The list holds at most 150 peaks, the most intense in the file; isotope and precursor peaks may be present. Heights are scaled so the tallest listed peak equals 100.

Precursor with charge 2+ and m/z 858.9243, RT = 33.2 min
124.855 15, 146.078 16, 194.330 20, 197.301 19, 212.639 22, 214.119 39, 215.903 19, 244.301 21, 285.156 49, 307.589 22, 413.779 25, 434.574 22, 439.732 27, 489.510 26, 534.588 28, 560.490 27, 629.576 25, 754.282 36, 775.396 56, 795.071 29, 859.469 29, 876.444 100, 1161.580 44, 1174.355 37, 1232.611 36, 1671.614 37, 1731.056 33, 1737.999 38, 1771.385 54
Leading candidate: AAAAAEADAVTTGAAAEQK (probable)
PTMs: none
Error: +0.8 ppm
Cleavages seen: 6 of 18
From protein: Uncharacterized protein (THSYN_06600, A0A2K8U4Y3)
Observed mass: 1715.834 Da
Peak assignments: 214.119 -> b3 | 285.156 -> b4 | 775.396 -> y8 | 876.444 -> y9 | 1161.580 -> y12 | 1232.611 -> y13

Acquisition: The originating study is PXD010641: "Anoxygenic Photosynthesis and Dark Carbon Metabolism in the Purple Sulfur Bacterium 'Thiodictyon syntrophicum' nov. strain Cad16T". The specimen is from Candidatus Thiodictyon syntrophicum str. Cad16. Experimental condition: strain: Cad16T; genome: GCA_002813775.1; material: cells from in situ dialysis bag culture; medium: autotrophic Pfennig's medium II; setting: Lake Cadagno chemocline, in situ. Digestion was done with trypsin. For these measurements the instrument was Q Exactive and fragmentation was done by HCD.